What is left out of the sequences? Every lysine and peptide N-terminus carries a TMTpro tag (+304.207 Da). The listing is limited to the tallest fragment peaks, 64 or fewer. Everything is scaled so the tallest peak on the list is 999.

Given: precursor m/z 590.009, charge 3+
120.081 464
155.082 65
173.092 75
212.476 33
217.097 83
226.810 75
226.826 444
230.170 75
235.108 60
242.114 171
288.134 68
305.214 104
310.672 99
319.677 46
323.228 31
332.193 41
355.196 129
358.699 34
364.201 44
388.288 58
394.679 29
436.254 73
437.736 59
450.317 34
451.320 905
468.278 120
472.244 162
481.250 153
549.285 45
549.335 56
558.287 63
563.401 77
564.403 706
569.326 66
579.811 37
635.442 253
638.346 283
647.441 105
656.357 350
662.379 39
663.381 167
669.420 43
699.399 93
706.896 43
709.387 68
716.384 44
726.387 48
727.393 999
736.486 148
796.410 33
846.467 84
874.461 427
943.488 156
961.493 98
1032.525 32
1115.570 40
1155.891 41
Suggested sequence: YTSAFSATALK [secure]
PTMs: only the fixed ones | Formula: C69[13C]14H132N14[15N]4O23 | Explained intensity: 68% | Backbone bonds with an ion: 10 of 10 | Neutral mass: 1767.005 Da
Fragment annotation:
120.081 464 Imm-F
155.082 65 internal AT-H2O
173.092 75 internal AT
212.476 33 unknown
217.097 83 internal FS-H2O
226.810 75 unknown
226.826 444 unknown
230.170 75 unknown
235.108 60 internal FS
242.114 171 unknown
288.134 68 unknown
305.214 104 tag ion
310.672 99 unknown
319.677 46 unknown
323.228 31 unknown
332.193 41 unknown
355.196 129 unknown
358.699 34 unknown
364.201 44 unknown
388.288 58 unknown
394.679 29 unknown
436.254 73 unknown
437.736 59 unknown
450.317 34 unknown
451.320 905 y1
468.278 120 b1
472.244 162 unknown
481.250 153 unknown
549.285 45 unknown
549.335 56 unknown
558.287 63 unknown
563.401 77 unknown
564.403 706 y2
569.326 66 b2
579.811 37 unknown
635.442 253 y3
638.346 283 b3-H2O
647.441 105 unknown
656.357 350 b3
662.379 39 unknown
663.381 167 unknown
669.420 43 unknown
699.399 93 a4
706.896 43 unknown
709.387 68 b4-H2O
716.384 44 unknown
726.387 48 unknown
727.393 999 b4
736.486 148 y4
796.410 33 unknown
846.467 84 a5
874.461 427 b5
943.488 156 b6-H2O
961.493 98 b6
1032.525 32 b7
1115.570 40 b8-H2O
1155.891 41 unknown

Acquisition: Digestion protease: trypsin. The mass spectrometer used for acquisition was Orbitrap Fusion Lumos.